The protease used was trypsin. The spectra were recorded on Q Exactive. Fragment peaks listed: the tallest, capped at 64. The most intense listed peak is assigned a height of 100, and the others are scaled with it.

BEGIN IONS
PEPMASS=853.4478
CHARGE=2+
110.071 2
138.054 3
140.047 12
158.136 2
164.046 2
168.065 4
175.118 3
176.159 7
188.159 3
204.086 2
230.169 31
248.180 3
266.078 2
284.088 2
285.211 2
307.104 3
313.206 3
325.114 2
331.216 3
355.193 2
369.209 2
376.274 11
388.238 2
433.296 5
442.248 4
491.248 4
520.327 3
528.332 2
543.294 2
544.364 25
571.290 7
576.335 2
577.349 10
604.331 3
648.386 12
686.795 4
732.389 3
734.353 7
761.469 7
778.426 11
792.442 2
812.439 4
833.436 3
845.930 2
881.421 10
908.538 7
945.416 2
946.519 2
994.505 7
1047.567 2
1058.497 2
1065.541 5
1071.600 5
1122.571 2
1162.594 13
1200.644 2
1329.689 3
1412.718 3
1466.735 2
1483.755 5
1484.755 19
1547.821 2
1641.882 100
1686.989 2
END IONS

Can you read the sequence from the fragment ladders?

Converting the precursor at m/z 853.4478 (2+) to neutral mass gives 1704.881 Da.

From the C-terminus, the y series, with water plus one proton (19.018) as its origin:
y1 376.274: +357.256 = K(+229.16)
y2 433.296: +57.022 = G
y3 520.327: +87.031 = S
y4 577.349: +57.022 = G
y5 648.386: +71.037 = A
y6 761.469: +113.083 = L/I
y7 908.538: +147.069 = F
y8 1071.600: +163.062 = Y
y9 1200.644: +129.044 = E
y10 1329.689: +129.045 = E
Going from the last y ion to the whole peptide (MH+): 376.20 = M(+15.99) with the terminal +229.16

The b series goes from the N-terminus, and its starting value is a proton (1.007):
b? 945.416: +944.409 = residues not identified by this step
b? 1058.497: +113.081 = L/I

The peptide assignment is (tmt)-M(ox)EEYFIAGSGK(tmt), for which the calculated mass is 1704.880 Da. The masses do not tell L from I, so that choice is not read from the ladders.

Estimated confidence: 99%
Assigned peaks: cleaved tag (230.169), y1 (376.274), y2 (433.296), b2-CH4SO (442.248), y3 (520.327), b3-CH4SO (571.290), y4 (577.349), y5 (648.386), b4-CH4SO (734.353), y6 (761.469), b5-CH4SO (881.421), y7 (908.538), b5 (945.416), b6-CH4SO (994.505), b6 (1058.497), b7-CH4SO (1065.541), y8 (1071.600), y9 (1200.644), y10 (1329.689)